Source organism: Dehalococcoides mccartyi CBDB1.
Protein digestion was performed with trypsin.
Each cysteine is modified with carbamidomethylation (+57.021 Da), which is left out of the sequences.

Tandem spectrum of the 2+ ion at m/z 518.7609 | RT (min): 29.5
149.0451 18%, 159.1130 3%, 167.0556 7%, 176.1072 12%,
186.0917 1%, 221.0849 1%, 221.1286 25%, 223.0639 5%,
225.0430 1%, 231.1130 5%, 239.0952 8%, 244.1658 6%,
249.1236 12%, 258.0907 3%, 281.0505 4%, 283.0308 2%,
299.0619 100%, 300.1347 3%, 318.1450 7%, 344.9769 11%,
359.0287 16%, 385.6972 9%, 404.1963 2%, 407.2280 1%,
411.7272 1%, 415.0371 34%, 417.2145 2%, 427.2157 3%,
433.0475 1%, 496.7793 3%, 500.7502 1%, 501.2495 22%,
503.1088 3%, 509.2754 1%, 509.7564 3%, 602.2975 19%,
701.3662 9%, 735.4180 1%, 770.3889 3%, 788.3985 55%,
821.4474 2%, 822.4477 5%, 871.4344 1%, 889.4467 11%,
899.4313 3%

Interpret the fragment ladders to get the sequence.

The 2+ precursor ion, m/z 518.7609, has neutral mass 1035.507 Da.

y ions read from the C-terminal end; the starting point is water plus a proton (19.018):
y2 244.1658: +225.1480 = perhaps K + P (order unknown)
y3 404.1963: +160.0305 = C(+57.02)
y4 501.2495: +97.0532 = P
y5 602.2975: +101.0480 = T
y6 701.3662: +99.0687 = V
y7 788.3985: +87.0323 = S
y8 889.4467: +101.0482 = T
Subtract the last y ion from the whole peptide (MH+): 147.07 = F

The steps fix FTSVTPC[gap 225.1480], where a mass stands for residues that they leave open.

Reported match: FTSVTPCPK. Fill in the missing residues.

PK accounts for the 225.1480 gap (calc. 225.148).
Calculated mass 1035.506 Da; observed 1035.507 Da.

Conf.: almost certain
Labelled peaks: 788.3985 (y7); 221.1286 (a2); 501.2495 (y4); 602.2975 (y5); 249.1236 (b2); 889.4467 (y8); 385.6972 (y7-H2O 2+); 701.3662 (y6); 318.1450 (b3-H2O); 244.1658 (y2); 231.1130 (b2-H2O); 770.3889 (y7-H2O); 258.0907 (PC internal); 509.7564 (prec-H2O 2+); 404.1963 (y3); 417.2145 (b4-H2O); 871.4344 (y8-H2O)